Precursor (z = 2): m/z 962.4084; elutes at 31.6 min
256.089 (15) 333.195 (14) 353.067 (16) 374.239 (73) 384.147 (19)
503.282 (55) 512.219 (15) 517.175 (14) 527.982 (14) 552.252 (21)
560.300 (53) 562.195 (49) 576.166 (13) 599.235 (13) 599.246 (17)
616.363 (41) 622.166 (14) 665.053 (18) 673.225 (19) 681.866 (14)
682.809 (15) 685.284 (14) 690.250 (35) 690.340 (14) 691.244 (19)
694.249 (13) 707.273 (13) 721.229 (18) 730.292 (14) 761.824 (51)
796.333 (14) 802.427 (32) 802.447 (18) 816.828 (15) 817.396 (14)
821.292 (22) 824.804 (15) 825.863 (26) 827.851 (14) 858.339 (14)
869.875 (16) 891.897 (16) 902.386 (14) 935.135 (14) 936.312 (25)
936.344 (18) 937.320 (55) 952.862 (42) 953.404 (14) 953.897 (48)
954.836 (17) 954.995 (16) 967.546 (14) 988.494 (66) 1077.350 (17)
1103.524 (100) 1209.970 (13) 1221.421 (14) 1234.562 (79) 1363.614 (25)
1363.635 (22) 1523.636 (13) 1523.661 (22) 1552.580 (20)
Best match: DASQC[+57.0215]QMDGEE[+57.0215]IEVQK
Assignment confidence: 0.80
Alternatives: DASQC[+57.0215]QMDGE[+57.0215]EIEVQK (0.05)
The doubt is over which residue is modified.
Species: Homo sapiens
Peak labels under the best match: y_3 (374.239) | y_4 (503.282) | y_5 (616.363) | y_6 (802.427) | y_8 (988.494) | y_9 (1103.524) | y_10 (1234.562) | y_12++ (761.824) | y_13++ (825.863) | b_5 (562.195) | b_6 (690.250) | b_7 (821.292) | b_8 (936.312) | b_3-H2O (256.089) | b_4-H2O (384.147) | b_6-NH3 (673.225) | precursor-H2O++ (953.404) | precursor-NH3++ (953.897)

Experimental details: The sample under study is from Homo sapiens. Sample details: strain: FreeStyle 293-F; material: cells; treatment: glucagon (1-29); dose: 1 µM; time: 10 min. Digestion protease: trypsin.